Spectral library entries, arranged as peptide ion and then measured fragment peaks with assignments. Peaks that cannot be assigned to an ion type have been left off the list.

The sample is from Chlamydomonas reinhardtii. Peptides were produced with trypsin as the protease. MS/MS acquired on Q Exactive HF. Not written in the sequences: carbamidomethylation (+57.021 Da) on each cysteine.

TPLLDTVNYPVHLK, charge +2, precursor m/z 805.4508
(110.072,2.9) = imm. H
(129.102,5.5) = y1-H2O
(136.076,6.2) = imm. Y
(147.113,4.5) = y1
(171.113,5.0) = a2
(199.108,7.7) = b2
(260.196,4.5) = y2
(312.192,12.4) = b3
(397.259,15.3) = y3
(593.370,23.3) = y5
(1185.620,100.0) = y10
Estimated confidence: 99%

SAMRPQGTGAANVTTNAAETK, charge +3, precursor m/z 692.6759
(129.102,1.8) = y1-H2O
(159.077,1.9) = b2
(248.161,3.8) = y2
(359.194,3.6) = y3-H2O
(388.184,3.9) = TTNA internal
(434.704,5.3) = b9-H2O²⁺
(443.713,8.1) = b9²⁺
(446.220,6.6) = b4
(633.321,11.5) = y6
(734.358,26.2) = y7
(835.414,100.0) = y8
(886.415,25.6) = b9
(929.455,17.2) = a10
(957.455,61.3) = b10
(1028.504,38.9) = b11
(1142.535,43.0) = b12
Estimated confidence: 99%

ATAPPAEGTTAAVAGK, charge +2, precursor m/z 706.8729
(129.102,1.2) = y1-H2O
(141.102,1.2) = AP-CO internal
(155.082,1.7) = b2-H2O
(169.097,1.5) = AP internal
(204.134,2.5) = y2
(226.118,2.7) = b3-H2O
(374.241,1.7) = y4
(395.191,2.9) = PPAE internal
(775.426,9.6) = y9
(796.381,24.8) = b9
(904.459,14.1) = y10
(975.506,9.4) = y11
(1072.561,65.6) = y12
(1169.615,100.0) = y13
Estimated confidence: 99%